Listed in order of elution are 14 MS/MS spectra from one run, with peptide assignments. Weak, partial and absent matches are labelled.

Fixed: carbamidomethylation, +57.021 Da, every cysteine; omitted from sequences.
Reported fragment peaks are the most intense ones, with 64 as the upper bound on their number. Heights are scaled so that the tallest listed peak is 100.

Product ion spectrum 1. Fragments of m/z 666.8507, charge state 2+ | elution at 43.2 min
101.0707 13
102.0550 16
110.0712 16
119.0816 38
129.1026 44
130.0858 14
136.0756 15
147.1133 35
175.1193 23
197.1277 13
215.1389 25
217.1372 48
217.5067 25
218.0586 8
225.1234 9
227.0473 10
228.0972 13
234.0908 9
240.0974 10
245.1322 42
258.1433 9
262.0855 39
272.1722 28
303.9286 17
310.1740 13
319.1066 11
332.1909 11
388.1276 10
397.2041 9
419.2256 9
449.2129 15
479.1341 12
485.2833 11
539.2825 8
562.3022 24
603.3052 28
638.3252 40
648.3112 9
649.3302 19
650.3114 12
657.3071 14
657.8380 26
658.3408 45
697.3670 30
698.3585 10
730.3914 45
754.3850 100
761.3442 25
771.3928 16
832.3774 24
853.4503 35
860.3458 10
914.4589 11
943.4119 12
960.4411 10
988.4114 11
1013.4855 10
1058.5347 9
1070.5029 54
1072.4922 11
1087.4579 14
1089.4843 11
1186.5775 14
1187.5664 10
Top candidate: RYELPAPSSGQK 0.99
Intensity explained: 38%
Observed mass: 1331.687 Da
Order not fixed by the main ion series: R1-E3, P5-A6, P7-S8
Peak labels: 754.3850 y8-NH3; 730.3914 b6; 658.3408 parent-NH3++; 129.1026 y1-H2O; 147.1133 y1; 603.3052 y6; 657.8380 parent-H2O++; 562.3022 b4; 102.0550 immonium E; 771.3928 y8; 136.0756 immonium Y; 449.2129 b3; 130.0858 y1-NH3; 1186.5775 b11; 101.0707 immonium Q; 332.1909 y3; 914.4589 b8; 1058.5347 b10; 258.1433 y2-NH3; 419.2256 y4
Likely also present: ELEQANDDLER, charge 2, m/z 666.31; its peaks: 175.1193 y1; 761.3442 y6; 832.3774 y7; 960.4411 y8; 1089.4843 y9

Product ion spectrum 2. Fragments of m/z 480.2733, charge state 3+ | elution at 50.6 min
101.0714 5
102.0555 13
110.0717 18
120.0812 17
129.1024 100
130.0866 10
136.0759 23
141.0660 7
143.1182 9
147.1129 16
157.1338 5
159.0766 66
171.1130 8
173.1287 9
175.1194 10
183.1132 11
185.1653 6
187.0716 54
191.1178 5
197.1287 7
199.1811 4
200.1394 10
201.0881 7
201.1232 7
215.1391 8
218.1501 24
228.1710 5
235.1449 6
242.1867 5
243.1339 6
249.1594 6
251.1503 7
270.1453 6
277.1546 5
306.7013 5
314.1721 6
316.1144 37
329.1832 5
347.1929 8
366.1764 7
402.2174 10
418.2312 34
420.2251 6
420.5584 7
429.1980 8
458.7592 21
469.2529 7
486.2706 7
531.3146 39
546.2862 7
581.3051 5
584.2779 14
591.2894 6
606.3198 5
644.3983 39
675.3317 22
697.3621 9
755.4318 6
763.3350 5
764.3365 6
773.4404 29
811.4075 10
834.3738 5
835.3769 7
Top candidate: VKLSSLNLDNHAK 0.90
Intensity explained: 27%
Observed mass: 1437.798 Da
Order not fixed by the main ion series: V1-K2, L3-L6, N10-H11
Peak labels: 129.1024 y1-H2O; 218.1501 y2; 110.0717 immonium H; 147.1129 y1; 584.2779 y5; 811.4075 y7; 130.0866 y1-NH3; 200.1394 y2-H2O; 697.3621 y6; 469.2529 y4; 201.1232 y2-NH3; 249.1594 b5-H2O++; 228.1710 b2; 606.3198 y11++
Likely also present: DAELIAEAK, charge 2, m/z 480.26; its peaks: 187.0716 b2; 316.1144 b3; 347.1929 y3; 418.2312 y4; 429.1980 b4; 531.3146 y5; 644.3983 y6; 773.4404 y7

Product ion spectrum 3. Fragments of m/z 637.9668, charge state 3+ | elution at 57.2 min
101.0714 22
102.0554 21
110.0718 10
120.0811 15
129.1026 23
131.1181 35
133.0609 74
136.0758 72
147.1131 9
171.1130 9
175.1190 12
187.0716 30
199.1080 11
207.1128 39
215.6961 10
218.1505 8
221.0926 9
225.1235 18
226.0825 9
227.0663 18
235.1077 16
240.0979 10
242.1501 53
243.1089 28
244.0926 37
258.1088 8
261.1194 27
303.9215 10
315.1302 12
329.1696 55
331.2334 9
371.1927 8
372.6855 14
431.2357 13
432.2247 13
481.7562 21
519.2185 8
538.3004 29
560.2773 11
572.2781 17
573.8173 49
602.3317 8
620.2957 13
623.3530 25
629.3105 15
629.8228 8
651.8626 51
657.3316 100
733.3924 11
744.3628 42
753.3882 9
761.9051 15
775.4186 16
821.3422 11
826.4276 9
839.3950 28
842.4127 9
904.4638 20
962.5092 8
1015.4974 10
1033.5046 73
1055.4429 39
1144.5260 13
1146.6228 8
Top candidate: AYTGREFDDLSPEQQR 0.90
Intensity explained: 35%
Observed mass: 1910.879 Da
Order not fixed by the main ion series: A1-Y2, T3-D9
Peak labels: 657.3316 y5; 136.0758 immonium Y; 329.1696 y5++; 744.3628 y6; 1055.4429 b9; 207.1128 a2; 839.3950 y14++; 101.0714 immonium Q; 102.0554 immonium E; 235.1077 b2; 120.0811 immonium F; 372.6855 y6++; 431.2357 y3; 175.1190 y1; 560.2773 y4; 519.2185 b9-H2O++
Likely also present: LQEESDLELAK, charge 2, m/z 637.83; its peaks: 147.1131 y1; 218.1505 y2; 242.1501 b2; 331.2334 y3; 371.1927 b3; 775.4186 y7; 904.4638 y8; 1033.5046 y9

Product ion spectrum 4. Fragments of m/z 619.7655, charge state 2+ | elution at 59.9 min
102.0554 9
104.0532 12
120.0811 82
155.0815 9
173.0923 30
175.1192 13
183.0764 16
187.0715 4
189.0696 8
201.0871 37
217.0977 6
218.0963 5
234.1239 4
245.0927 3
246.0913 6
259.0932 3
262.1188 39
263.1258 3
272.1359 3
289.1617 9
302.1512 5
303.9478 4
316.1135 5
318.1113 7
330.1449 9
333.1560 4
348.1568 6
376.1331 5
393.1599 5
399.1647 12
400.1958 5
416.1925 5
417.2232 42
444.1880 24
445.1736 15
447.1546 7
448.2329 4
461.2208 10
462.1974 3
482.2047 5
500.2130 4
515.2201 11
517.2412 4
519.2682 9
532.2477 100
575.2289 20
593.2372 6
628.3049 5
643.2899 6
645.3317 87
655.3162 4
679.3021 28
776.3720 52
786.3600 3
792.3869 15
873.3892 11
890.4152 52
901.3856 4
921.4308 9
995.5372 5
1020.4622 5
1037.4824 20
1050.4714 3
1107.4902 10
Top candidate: MGEEICACIR 0.90
Intensity explained: 15%
Observed mass: 1237.516 Da
Order not fixed by the main ion series: C8-I9
Peak labels: 679.3021 y5; 792.3869 y6; 175.1192 y1; 104.0532 immonium M; 1107.4902 y9; 461.2208 y7++; 921.4308 y7; 519.2682 y4; 102.0554 immonium E; 189.0696 b2; 447.1546 b4; 318.1113 b3; 448.2329 y3; 1050.4714 y8
Likely also present: EAFNMIDQNR, charge 2, m/z 619.29; its peaks: 201.0871 b2; 289.1617 y2; 348.1568 b3; 417.2232 y3; 462.1974 b4; 532.2477 y4; 593.2372 b5; 645.3317 y5; 776.3720 y6; 890.4152 y7; 1037.4824 y8

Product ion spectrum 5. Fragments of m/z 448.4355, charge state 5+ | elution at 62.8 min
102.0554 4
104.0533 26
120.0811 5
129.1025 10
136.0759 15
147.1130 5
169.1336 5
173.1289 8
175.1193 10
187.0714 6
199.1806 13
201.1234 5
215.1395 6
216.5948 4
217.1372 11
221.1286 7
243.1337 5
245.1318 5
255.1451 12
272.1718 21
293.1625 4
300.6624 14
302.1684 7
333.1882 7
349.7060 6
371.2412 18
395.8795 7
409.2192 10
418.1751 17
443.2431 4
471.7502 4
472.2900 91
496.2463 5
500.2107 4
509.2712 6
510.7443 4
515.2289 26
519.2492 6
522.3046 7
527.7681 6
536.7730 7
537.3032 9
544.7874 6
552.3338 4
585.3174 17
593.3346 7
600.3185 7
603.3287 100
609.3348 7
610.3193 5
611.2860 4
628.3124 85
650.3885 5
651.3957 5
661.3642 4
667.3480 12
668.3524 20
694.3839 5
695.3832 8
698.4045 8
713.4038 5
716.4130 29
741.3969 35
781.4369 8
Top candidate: QKHSQAVEELADQLEQTKR 0.90
Intensity explained: 6%
Observed mass: 2237.141 Da
Order not fixed by the main ion series: Q1-E9, D12-L14, E15-K18
Peak labels: 175.1193 y1; 221.1286 y5+++; 509.2712 y8++; 544.7874 y9++; 519.2492 b9++; 120.0811 b2-H2O++; 102.0554 immonium E; 661.3642 y5; 510.7443 b9-NH3++; 443.2431 y7-NH3++
Likely also present: KCEPIIMTVPR, charge 3, m/z 448.58; its peaks: 272.1718 y2; 371.2412 y3; 418.1751 b3; 472.2900 y4; 515.2289 b4; 603.3287 y5; 628.3124 b5; 716.4130 y6; 741.3969 b6

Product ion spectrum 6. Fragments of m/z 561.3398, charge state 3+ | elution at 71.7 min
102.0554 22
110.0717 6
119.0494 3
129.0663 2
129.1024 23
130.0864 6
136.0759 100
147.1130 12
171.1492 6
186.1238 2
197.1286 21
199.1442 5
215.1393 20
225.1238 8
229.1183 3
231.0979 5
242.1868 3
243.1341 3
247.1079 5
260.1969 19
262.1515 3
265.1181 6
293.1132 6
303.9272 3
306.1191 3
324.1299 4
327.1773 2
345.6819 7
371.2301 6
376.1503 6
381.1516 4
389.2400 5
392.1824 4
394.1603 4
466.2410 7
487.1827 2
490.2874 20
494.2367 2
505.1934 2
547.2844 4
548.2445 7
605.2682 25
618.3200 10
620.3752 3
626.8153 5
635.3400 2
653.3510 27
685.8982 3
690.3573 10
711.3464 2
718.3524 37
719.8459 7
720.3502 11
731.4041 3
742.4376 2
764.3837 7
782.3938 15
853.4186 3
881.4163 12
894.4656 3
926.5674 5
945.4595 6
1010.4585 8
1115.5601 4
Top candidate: VVIMGAGKPAAVVLQTK 0.90
Intensity explained: 12%
Observed mass: 1680.998 Da
Order not fixed by the main ion series: G5-K8, P9-T16
Peak labels: 129.1024 y1-H2O; 147.1130 y1; 171.1492 a2; 371.2301 y7-NH3++; 130.0864 y1-NH3; 926.5674 y9; 199.1442 b2; 685.8982 y14++; 620.3752 y13++; 742.4376 y15++

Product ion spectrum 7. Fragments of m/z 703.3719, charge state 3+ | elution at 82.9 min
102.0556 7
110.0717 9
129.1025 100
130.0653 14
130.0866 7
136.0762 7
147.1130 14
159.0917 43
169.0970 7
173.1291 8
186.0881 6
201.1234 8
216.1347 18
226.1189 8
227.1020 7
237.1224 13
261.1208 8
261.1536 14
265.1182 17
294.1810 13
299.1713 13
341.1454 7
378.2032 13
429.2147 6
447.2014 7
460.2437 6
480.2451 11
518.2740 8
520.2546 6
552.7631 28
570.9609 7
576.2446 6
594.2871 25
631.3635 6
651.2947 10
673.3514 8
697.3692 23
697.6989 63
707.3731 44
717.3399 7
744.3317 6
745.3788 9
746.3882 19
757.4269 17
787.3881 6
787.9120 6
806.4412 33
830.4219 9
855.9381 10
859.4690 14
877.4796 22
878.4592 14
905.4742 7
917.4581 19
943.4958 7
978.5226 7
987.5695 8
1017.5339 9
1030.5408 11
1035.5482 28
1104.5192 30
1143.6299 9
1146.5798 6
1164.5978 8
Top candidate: QGIVHLDLKPENIMCVNK 0.99
Intensity explained: 44%
Observed mass: 2107.094 Da
Order not fixed by the main ion series: Q1-G2, H5-D7, L8-K9, P10-I13, C15-V16
Peak labels: 129.1025 y1-H2O; 697.6989 parent-NH3+++; 1104.5192 y9; 552.7631 y9++; 697.3692 parent-H2O+++; 746.3882 b7-NH3; 147.1130 y1; 859.4690 b8-NH3; 261.1536 y2; 299.1713 b3; 651.2947 y5; 855.9381 y14++; 110.0717 immonium H; 518.2740 b5-NH3; 987.5695 b9-NH3; 673.3514 y11++; 341.1454 int PEN; 130.0866 y1-NH3; 905.4742 y15++; 102.0556 immonium E; 186.0881 b2; 520.2546 y4; 631.3635 b6-NH3

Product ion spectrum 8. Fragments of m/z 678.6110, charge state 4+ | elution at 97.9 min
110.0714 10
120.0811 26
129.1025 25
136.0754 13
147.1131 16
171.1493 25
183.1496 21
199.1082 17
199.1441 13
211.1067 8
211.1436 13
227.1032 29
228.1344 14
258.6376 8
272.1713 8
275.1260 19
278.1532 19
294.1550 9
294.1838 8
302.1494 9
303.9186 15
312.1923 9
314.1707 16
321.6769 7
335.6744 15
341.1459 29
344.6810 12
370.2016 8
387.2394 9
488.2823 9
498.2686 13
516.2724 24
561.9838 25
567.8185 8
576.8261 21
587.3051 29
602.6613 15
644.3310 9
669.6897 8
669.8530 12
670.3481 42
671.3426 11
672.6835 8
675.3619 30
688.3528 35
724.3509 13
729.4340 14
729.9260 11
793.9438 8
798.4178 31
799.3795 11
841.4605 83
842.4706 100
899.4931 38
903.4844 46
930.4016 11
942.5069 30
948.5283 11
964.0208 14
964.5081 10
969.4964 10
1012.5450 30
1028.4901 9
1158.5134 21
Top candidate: HHLGAATPENPEIELLRLELAEMK 0.90
Intensity explained: 50%
Observed mass: 2710.415 Da
Order not fixed by the main ion series: L3-A5, E12-E22
Peak labels: 842.4706 y14++; 670.3481 b7-H2O; 899.4931 y15++; 688.3528 b7; 675.3619 y17+++; 1012.5450 y17++; 587.3051 b6; 341.1459 int PEN; 227.1032 int PE; 129.1025 y1-H2O; 561.9838 y14+++; 516.2724 b5; 275.1260 b2; 278.1532 y2; 199.1082 int TP; 147.1131 y1; 314.1707 int ELA; 335.6744 b7-H2O++; 964.0208 y16++; 344.6810 b7++; 110.0714 immonium H; 294.1550 b6++; 1028.4901 b10; 370.2016 b3-H2O; 793.9438 y13++; 258.6376 b5++

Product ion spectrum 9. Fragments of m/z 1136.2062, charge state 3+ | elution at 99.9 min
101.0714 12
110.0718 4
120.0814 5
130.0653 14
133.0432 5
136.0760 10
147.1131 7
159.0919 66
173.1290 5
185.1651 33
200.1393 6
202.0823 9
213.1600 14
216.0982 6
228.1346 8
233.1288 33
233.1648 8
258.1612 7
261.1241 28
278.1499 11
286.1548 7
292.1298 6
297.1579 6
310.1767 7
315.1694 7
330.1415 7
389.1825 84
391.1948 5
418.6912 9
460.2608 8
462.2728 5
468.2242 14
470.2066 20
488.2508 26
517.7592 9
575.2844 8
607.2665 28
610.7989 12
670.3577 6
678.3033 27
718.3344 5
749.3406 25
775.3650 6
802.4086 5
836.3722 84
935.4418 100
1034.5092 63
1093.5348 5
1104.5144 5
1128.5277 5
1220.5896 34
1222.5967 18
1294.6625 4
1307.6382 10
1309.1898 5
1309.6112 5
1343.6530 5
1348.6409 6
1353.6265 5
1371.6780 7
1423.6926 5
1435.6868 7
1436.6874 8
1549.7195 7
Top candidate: FLCDEGAGISGDYIDRVDEPVSCSYVLTIR 0.60
Observed mass: 3405.597 Da
Peak labels: 1222.5967 y21++; 1307.6382 y23++; 136.0760 immonium Y; 233.1648 a2; 1371.6780 y25++; 133.0432 immonium C(cam); 120.0814 immonium F; 1294.6625 y11

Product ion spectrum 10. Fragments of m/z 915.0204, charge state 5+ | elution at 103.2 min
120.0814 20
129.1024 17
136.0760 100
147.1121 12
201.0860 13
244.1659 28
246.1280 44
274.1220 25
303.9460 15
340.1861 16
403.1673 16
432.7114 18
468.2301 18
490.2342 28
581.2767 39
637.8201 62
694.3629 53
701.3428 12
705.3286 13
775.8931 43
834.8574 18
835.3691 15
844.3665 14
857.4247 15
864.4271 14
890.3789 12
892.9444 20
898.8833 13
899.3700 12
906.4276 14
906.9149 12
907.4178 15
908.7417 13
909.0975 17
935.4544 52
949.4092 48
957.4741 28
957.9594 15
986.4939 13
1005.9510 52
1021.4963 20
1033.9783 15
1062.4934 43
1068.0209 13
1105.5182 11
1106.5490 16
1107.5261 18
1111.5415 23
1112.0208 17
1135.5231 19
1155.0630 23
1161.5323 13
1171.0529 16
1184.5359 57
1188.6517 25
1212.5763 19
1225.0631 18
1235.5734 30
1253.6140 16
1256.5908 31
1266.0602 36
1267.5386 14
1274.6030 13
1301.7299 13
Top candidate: RHPYFYAPELLYYAEQYNEILTQCCAEADKESCLTPK 0.90
Intensity explained: 55%
Observed mass: 4570.066 Da
Order not fixed by the main ion series: R1-Y6, P8-E9, Y17-E19, C24-T35
Peak labels: 136.0760 immonium Y; 637.8201 b10++; 694.3629 b11++; 1005.9510 y17++; 935.4544 b7; 949.4092 y16++; 246.1280 int CL-CO; 775.8931 b12++; 1062.4934 y18++; 581.2767 b9++; 957.4741 b15++; 244.1659 y2; 274.1220 int CL; 892.9444 b14++; 1021.4963 b16++; 120.0814 immonium F; 432.7114 b6++; 834.8574 y14++; 468.2301 b7++; 129.1024 y1-H2O; 340.1861 int PEL; 857.4247 b13++; 201.0860 int AE; 898.8833 y15++; 890.3789 y15-NH3++; 147.1121 y1

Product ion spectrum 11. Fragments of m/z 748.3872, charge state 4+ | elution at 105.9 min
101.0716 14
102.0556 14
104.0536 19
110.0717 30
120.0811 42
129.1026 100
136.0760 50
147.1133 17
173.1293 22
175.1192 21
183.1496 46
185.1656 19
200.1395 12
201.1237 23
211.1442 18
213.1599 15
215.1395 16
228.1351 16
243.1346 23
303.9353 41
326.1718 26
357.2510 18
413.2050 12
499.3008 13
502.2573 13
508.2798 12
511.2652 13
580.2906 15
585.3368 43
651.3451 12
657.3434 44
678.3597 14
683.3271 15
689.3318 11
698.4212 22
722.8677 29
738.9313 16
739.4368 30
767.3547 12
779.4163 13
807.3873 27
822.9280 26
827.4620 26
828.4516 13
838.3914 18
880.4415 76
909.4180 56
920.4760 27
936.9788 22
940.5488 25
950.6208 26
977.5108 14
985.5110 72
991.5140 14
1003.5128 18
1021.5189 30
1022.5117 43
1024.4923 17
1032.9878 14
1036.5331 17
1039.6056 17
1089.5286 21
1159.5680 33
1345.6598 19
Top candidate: VKTYADELTPIDSIVSVHIAANWYER 0.99
Intensity explained: 56%
Observed mass: 2989.520 Da
Order not fixed by the main ion series: V1-E7, S16-V17, N22-E25
Peak labels: 880.4415 y15++; 985.5110 y17++; 909.4180 y7; 136.0760 immonium Y; 657.3434 y17+++; 1022.5117 y8; 1159.5680 y9; 110.0717 immonium H; 1021.5189 b9; 722.8677 y12++; 920.4760 b8; 807.3873 b7; 326.1718 int PID; 822.9280 y14++; 243.1346 int EL; 201.1237 int SI; 173.1293 int SI-CO; 936.9788 y16++; 175.1192 y1; 185.1656 int IV-CO; 1345.6598 y11; 211.1442 b2-NH3; 838.3914 y6; 1003.5128 b9-H2O; 215.1395 int LT; 580.2906 y9++; 213.1599 int IV; 102.0556 immonium E; 779.4163 y13++; 511.2652 b9++; 502.2573 b9-H2O++; 767.3547 y5; 413.2050 int PIDS
Likely also present: KSDFNGLNNVLVIELGGNPLK, charge 3, m/z 747.75; its peaks: 147.1133 y1; 357.2510 y3; 585.3368 y6; 698.4212 y7; 827.4620 y8; 940.5488 y9; 1089.5286 b10

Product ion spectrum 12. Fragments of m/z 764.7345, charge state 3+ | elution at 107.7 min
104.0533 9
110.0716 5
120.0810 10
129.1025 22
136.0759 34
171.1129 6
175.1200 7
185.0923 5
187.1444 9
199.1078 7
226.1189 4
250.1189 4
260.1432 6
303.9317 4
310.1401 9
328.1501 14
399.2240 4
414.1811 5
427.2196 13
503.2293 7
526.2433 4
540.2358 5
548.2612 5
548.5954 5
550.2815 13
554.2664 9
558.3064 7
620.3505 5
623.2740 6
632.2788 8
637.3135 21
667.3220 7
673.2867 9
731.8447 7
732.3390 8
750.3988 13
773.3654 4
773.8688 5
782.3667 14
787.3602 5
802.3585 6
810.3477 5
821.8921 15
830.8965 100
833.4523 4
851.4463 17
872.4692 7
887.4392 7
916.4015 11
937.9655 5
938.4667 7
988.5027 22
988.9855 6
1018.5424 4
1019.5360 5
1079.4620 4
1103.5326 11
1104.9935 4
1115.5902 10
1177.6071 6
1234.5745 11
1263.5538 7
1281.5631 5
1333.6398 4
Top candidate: MSSRPISLFASPWTSPTWLK 0.60
Observed mass: 2291.182 Da
Peak labels: 129.1025 y1-H2O; 1115.5902 y9; 120.0810 immonium F; 104.0533 immonium M; 558.3064 y9++; 872.4692 b8; 1177.6071 b11; 1019.5360 b9; 1018.5424 y8
Likely also present: MKENPMANYTTIPTEVMDHTISPFMR, charge 4, m/z 764.36; its peaks: 175.1200 y1; 260.1432 b2; 503.2293 b4; 550.2815 y4; 637.3135 y5; 750.3988 y6; 802.3585 b7; 851.4463 y7; 916.4015 b8; 988.5027 y8; 1079.4620 b9; 1103.5326 y9; 1234.5745 y10; 1281.5631 b11; 1333.6398 y11

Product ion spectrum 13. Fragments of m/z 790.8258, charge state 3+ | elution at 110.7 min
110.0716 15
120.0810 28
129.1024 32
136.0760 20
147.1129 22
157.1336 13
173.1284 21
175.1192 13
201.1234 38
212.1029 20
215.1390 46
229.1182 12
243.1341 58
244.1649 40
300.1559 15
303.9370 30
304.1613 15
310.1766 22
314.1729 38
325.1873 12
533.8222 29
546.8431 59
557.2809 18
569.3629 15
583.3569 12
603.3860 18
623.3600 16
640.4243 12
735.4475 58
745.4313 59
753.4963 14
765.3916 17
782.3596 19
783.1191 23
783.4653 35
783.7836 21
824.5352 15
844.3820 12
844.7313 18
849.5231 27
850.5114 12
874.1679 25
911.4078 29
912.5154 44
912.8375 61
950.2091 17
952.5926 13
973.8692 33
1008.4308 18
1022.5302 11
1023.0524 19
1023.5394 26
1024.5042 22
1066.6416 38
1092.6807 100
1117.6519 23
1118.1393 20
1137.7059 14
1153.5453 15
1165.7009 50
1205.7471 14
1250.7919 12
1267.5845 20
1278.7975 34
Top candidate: LLGRVTIAQGGVLPNIQAVLLPK 0.90
Intensity explained: 32%
Observed mass: 2369.456 Da
Order not fixed by the main ion series: L1-T6, P14-L21
Peak labels: 1092.6807 y10; 546.8431 y10++; 1165.7009 b12; 244.1649 y2; 1066.6416 b11; 1278.7975 b13; 129.1024 y1-H2O; 533.8222 b11++; 147.1129 y1; 603.3860 y11++; 824.5352 b8; 1205.7471 y11; 1137.7059 a12; 753.4963 b7; 952.5926 b9; 640.4243 b6; 1250.7919 a13; 325.1873 int LPN; 583.3569 b12++

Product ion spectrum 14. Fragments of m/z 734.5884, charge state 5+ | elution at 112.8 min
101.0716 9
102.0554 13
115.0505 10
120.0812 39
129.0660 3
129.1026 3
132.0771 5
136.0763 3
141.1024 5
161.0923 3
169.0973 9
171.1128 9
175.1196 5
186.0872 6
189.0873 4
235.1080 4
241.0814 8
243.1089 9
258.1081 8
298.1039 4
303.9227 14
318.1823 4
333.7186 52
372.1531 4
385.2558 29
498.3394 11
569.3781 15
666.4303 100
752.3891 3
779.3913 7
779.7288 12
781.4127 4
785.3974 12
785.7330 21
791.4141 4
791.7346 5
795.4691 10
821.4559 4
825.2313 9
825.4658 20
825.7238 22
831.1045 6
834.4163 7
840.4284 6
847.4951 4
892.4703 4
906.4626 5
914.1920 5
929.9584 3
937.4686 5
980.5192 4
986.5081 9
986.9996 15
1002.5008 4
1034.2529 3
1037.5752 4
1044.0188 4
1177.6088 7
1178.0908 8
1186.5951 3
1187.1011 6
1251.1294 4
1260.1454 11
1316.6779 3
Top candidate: LGFYGLHESDLDKVFHLPTTTFIGGQEPALPLR 0.90
Intensity explained: 65%
Observed mass: 3667.906 Da
Order not fixed by the main ion series: L1-G2, Y4-H16, P18-T21, G24-Q26, P31-L32
Peak labels: 666.4303 y6; 333.7186 y6++; 120.0812 immonium F; 385.2558 y3; 569.3781 y5; 102.0554 immonium E; 498.3394 y4; 1260.1454 b22++; 795.4691 y7; 115.0505 int GG; 986.5081 b17++; 169.0973 int PA; 101.0716 immonium Q; 243.1089 int GGQ; 171.1128 b2; 258.1081 int QE; 1178.0908 b21-NH3++; 1177.6088 b21-H2O++; 779.3913 b14-NH3++; 186.0872 int GQ; 1187.1011 b21++ 13C; 840.4284 b22+++; 175.1196 y1; 141.1024 int PA-CO; 1251.1294 b22-H2O++; 318.1823 b3; 372.1531 int GGQE; 791.4141 b21+++; 1037.5752 y10; 1186.5951 b21++; 929.9584 b16++; 136.0763 immonium Y; 1316.6779 b23++

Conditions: The sample was prepared from Mus musculus. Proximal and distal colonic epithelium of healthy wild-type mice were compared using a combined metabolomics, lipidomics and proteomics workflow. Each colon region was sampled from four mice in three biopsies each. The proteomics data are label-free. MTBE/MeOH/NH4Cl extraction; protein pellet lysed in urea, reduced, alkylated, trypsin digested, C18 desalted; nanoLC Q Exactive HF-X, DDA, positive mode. Experimental condition: genotype: wild type; health: healthy. Peptides were produced with trypsin as the protease. The spectra come from Q Exactive HF-X, and fragmentation was by HCD.